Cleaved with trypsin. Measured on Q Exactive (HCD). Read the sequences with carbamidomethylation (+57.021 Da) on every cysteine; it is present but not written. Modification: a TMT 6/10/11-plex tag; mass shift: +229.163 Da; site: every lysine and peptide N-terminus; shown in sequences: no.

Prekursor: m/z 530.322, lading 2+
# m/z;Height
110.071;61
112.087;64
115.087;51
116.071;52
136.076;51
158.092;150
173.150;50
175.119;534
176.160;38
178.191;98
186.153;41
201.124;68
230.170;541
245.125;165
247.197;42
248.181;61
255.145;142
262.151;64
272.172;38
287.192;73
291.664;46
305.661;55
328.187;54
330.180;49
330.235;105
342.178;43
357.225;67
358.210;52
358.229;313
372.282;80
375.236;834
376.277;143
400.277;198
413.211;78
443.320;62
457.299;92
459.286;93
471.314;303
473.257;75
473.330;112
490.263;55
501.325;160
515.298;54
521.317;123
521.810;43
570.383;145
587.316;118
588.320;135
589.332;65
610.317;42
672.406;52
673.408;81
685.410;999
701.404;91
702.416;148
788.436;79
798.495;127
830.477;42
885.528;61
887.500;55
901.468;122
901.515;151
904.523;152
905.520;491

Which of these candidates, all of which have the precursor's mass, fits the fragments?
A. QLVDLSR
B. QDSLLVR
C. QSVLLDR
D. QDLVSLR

The answer is A. Matched b and y ions: 12 for A, 5 for B, 4 for C and 7 for D.

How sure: confident
Fragment assignments: y1 = 175.119, y2 = 262.151, y3 = 375.236, y4 = 490.263, y5 = 589.332, y6 = 702.416, b1 = 358.229, b2 = 471.314, b3 = 570.383, b4 = 685.410, b5 = 798.495, b6 = 885.528, y1-NH3 = 158.092, y2-NH3 = 245.125, y3-H2O = 357.225, y3-NH3 = 358.210, a1 = 330.235, a2 = 443.320, parent-H2O++ = 521.317, parent-NH3++ = 521.810, internal LS = 201.124, internal LVD = 328.187, immonium R-NH3 = 112.087, tag ion = 230.170